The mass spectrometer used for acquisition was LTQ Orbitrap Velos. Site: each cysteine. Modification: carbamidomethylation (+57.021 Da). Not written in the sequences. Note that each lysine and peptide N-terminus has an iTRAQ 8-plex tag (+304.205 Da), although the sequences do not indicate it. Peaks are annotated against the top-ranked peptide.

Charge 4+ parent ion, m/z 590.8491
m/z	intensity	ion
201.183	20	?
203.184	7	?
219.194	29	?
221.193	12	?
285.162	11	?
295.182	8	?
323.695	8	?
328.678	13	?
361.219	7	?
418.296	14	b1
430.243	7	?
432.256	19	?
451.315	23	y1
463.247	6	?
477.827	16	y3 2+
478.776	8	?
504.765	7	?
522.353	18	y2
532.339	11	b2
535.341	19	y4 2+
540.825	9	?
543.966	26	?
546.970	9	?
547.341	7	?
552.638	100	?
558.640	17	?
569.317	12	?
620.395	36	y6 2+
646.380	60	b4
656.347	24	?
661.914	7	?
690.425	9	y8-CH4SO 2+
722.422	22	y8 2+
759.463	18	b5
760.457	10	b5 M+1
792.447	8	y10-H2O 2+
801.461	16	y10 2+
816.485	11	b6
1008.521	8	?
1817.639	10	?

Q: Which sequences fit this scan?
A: LNGGLGTGM[+15.9949]GLDKAK, probability 99%